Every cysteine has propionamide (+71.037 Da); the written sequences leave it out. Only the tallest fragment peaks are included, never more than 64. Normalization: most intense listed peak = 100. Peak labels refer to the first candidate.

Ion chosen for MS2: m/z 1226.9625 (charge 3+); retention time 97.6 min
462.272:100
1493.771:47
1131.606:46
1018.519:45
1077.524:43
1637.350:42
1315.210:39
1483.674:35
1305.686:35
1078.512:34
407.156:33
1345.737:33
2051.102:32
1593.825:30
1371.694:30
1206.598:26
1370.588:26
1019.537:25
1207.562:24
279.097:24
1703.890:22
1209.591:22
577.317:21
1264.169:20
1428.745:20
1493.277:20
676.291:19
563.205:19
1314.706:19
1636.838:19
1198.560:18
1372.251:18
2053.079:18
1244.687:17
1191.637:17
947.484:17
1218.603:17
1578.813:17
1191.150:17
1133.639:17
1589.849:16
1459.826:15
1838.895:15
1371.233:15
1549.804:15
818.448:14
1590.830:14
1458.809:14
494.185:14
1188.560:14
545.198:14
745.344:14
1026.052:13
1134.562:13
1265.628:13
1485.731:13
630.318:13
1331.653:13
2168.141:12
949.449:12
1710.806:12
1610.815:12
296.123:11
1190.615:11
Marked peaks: 462.272 [y4], 818.448 [y7], 947.484 [y8], 1018.519 [y9], 1131.606 [y10], 1244.687 [y11], 1345.737 [y12], 1458.809 [y13], 1589.849 [y14], 1703.890 [y15], 2051.102 [y18], 1026.052 [y18^2], 1133.639 [y20^2], 1190.615 [y21^2], 1264.169 [y22^2], 1314.706 [y23^2], 1371.233 [y24^2], 1428.745 [y25^2], 1493.277 [y26^2], 1549.804 [y27^2], 1636.838 [y29^2], 279.097 [b2], 407.156 [b3], 494.185 [b4], 1305.686 [y23-H2O^2], 563.205 [b5-H2O], 676.291 [b6-H2O], 1209.591 [b21-NH3^2], 1265.628 [b22-H2O^2], 1315.210 [y23^2 13C], 1493.771 [y26^2 13C], 1637.350 [y29^2 13C]
Possible identities:
  DYQSSLEDLTFNSKPHINMLTILAEENLPFAK: probable
Modifications: none; Chemical formula: C165H256N40O53S; Calculated monoisotopic mass: 3677.8287 Da; Error: +10.0 ppm; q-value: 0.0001; From protein: Pre-mRNA cleavage complex 2 protein Pcf11 (PCF11, O94913); Species: Homo sapiens; Observed mass: 3677.866 Da

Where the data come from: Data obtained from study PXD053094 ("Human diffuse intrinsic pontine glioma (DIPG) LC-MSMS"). Organism(s): Homo sapiens. Recorded for this sample: material: anti-Flag immunoprecipitate from whole-cell lysate; extract: Flag affinity pull-down, SDS-PAGE gel bands. The protein sample was treated with trypsin for digestion. Fragmentation by HCD; spectra measured on Q Exactive HF.